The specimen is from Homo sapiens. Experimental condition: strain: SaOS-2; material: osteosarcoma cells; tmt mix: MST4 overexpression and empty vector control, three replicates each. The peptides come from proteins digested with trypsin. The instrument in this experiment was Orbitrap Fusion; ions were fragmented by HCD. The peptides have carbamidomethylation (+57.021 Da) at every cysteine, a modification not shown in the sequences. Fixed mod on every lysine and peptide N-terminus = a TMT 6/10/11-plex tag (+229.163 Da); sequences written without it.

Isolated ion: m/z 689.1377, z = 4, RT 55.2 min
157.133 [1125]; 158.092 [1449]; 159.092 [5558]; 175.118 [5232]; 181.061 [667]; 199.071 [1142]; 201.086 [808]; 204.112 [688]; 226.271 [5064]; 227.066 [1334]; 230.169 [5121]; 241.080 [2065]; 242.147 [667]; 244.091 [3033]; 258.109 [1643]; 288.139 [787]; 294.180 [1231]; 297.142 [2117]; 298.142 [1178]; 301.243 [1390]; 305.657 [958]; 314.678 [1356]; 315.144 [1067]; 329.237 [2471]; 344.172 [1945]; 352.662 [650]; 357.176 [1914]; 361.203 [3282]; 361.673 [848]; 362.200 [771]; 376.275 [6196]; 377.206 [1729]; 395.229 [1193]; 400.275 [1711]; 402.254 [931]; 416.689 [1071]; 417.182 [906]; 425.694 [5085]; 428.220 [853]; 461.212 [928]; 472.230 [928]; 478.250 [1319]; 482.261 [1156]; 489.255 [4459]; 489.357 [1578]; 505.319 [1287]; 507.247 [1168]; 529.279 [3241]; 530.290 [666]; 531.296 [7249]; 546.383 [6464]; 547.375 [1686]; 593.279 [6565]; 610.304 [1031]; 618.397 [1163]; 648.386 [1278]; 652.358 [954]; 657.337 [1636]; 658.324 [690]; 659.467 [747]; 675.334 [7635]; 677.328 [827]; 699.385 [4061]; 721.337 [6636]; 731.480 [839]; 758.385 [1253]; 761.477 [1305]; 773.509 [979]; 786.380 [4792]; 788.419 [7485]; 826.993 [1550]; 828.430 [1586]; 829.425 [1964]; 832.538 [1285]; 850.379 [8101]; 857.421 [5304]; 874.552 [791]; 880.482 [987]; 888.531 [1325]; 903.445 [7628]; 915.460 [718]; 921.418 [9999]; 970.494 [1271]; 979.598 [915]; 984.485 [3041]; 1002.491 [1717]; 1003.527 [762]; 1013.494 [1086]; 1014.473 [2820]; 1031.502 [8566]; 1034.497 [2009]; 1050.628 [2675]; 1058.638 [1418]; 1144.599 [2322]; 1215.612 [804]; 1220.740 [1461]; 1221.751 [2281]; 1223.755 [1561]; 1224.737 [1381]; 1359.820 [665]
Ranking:
- TAEPAESSVPPVTSIGIDNLGLK	very high
PTMs: only the fixed ones | Calculated mass: 2752.5264 Da | Explained intensity: 19% | Cleavages seen: 14 of 22 | From protein: Solute carrier family 35 member F2 (SLC35F2, Q8IXU6) | Observed mass: 2752.522 Da | Residues the ladder does not order: T1-A2, P4-A5, P10-I15, G16-I17
Ions assigned:
whole tag: 230.169
y1: 376.275
b2: 402.254
y2: 489.357
b3: 531.296
y3: 546.383
y4: 659.467
b5: 699.385
y5: 773.509
y14^2: 826.993
b6: 828.430
y6: 888.531
b7: 915.460
b8-18: 984.485
b8: 1002.491
y8: 1058.638